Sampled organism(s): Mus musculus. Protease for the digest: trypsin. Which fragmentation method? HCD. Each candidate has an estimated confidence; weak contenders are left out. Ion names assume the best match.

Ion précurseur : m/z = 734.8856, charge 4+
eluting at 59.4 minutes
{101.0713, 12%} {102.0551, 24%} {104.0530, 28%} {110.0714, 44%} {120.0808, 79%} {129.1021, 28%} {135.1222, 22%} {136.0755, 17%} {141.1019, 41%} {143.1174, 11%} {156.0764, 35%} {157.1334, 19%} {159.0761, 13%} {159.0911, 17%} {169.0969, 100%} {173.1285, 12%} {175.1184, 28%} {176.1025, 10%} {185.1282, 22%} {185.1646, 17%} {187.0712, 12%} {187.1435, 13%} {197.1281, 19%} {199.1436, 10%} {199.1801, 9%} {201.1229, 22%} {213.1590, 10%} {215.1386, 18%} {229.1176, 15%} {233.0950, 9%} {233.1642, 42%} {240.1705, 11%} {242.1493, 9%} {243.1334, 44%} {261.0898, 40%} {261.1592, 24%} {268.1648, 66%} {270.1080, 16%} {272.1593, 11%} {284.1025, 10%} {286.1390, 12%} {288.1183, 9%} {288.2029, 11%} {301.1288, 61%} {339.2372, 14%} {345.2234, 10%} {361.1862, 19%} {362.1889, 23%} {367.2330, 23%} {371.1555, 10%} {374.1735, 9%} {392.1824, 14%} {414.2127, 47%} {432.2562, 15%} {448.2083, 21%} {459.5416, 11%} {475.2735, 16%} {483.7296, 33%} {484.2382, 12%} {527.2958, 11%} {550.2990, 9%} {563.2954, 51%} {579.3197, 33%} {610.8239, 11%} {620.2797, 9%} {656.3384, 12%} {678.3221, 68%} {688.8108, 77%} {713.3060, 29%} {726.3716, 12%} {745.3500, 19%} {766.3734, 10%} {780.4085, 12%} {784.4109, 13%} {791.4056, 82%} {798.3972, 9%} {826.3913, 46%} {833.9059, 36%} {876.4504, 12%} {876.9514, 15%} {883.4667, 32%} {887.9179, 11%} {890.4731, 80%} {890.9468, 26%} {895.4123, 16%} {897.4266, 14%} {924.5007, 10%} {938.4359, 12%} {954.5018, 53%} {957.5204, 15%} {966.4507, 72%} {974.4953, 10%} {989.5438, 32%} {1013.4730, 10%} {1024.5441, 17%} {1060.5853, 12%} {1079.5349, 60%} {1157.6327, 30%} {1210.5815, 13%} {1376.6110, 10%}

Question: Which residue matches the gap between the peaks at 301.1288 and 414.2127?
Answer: Observed 113.0839, residue mass 113.0841, matched to leucine or isoleucine (L/I).

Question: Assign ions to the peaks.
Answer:
175.1184 y1 +R
288.2029 y2 +L
345.2234 y3 +G
432.2562 y4 +S
563.2954 y5 +M
678.3221 y6 +D
791.4056 y7 +I
890.4731 y8 +V
989.5438 y9 +V
1060.5853 y10 +A
1157.6327 y11 +P
579.3197 y11^2
301.1288 b2 +YH
414.2127 b3 +L
527.2958 b4 +L
656.3384 b5 +E
883.4667 b7 +QV
954.5018 b8 +A
833.9059 b15^2
974.4953 b18^2 +IPA
268.1648 internal VAP
367.2330 internal PAVV
101.0713 imm Q
102.0551 imm E
104.0530 imm M
110.0714 imm H
136.0755 imm Y

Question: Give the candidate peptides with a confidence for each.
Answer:
1. YHLLEQVAPKGDEEGIPAVVIDMSGLR: 99%

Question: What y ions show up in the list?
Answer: y1, y2, y3, y4, y5, y6, y7, y8, y9, y10 and y11.

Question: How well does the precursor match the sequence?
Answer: Theoretical m/z 734.8851; mass error +0.7 ppm.